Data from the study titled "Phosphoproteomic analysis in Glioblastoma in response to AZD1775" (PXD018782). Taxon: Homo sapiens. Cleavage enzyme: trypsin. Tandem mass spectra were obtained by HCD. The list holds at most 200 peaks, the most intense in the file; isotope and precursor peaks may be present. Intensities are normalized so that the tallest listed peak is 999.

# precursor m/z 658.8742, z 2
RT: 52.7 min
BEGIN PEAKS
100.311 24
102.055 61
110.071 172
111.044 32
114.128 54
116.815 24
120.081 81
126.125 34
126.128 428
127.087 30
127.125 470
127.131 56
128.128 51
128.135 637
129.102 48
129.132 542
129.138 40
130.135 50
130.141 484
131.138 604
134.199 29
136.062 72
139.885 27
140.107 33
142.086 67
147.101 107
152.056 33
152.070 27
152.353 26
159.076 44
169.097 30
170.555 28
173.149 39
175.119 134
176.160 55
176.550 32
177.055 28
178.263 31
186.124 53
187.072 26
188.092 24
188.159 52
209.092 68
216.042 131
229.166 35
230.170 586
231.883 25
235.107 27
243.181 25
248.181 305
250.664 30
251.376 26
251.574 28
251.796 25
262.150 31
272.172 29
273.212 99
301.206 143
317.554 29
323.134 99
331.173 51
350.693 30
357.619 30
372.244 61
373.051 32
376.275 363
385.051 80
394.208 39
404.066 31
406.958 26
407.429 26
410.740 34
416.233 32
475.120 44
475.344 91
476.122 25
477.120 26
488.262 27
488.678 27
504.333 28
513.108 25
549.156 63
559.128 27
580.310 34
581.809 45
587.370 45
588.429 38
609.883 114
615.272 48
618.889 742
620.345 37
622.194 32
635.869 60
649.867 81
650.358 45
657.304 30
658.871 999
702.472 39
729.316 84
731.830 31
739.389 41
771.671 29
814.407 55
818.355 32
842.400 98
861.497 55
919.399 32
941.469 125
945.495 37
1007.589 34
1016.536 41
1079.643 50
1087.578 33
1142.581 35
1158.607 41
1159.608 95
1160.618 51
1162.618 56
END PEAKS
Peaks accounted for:
tag reporter 126.125
tag reporter 126.128
tag reporter 127.125
tag reporter 127.131
tag reporter 128.128
tag reporter 128.135
tag reporter 129.132
tag reporter 129.138
tag reporter 130.135
tag reporter 130.141
tag reporter 131.138
imm Y(ph) 216.042
cleaved tag 230.170
a1 273.212
b1 301.206
b2 372.244
y1 376.275
y2 475.344
y3 588.429
precursor-H3PO4^2 609.883
b3 615.272
precursor-H2O^2 649.867
precursor-NH3^2 650.358
precursor^2 658.871
y4 702.472
b4 729.316
a5 814.407
b5 842.400
b6 941.469
y5 945.495
y6 1016.536
Candidates, best first:
* (tmt)-AAY(ph)NLVK(tmt) 0.99
Mods: a TMT 6/10/11-plex tag on the N-terminus, phosphorylation on Y3 and a TMT 6/10/11-plex tag on K7; Chemical formula: C52[13C]8H100N11[15N]2O17P; Precursor mass error: +2.4 ppm; Share of listed intensity explained: 59%; Species: Homo sapiens; Residues whose order the peaks leave open: none